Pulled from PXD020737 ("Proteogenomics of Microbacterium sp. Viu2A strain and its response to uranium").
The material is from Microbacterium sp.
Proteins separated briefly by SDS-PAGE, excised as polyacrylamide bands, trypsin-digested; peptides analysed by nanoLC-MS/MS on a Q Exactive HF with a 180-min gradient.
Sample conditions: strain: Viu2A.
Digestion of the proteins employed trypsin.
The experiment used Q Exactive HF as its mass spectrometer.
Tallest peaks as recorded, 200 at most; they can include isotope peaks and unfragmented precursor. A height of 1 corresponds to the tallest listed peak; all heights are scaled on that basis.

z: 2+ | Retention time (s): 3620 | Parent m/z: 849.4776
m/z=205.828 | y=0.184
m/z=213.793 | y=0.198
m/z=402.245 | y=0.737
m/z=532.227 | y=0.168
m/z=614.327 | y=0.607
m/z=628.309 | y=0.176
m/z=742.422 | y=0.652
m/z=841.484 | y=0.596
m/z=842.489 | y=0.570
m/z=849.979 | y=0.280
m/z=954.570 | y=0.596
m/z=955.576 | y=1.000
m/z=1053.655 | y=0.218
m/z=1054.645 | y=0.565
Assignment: ATEETLVLVKPDGVAR [strong]
Molecular formula: C74H128N20O25; Calculated monoisotopic mass: 1696.9359 Da; Matched intensity: 63%; Cleavages seen: 7 of 15; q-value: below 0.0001; Measured neutral mass: 1696.941 Da; Residues the ladder does not order: A1-T5, P11-D12, G13-R16
Marked peaks: y4 402.245; y6 614.327; y7 742.422; y8 841.484; y9 954.570; y10 1053.655; b5 532.227; y8 isotope 842.489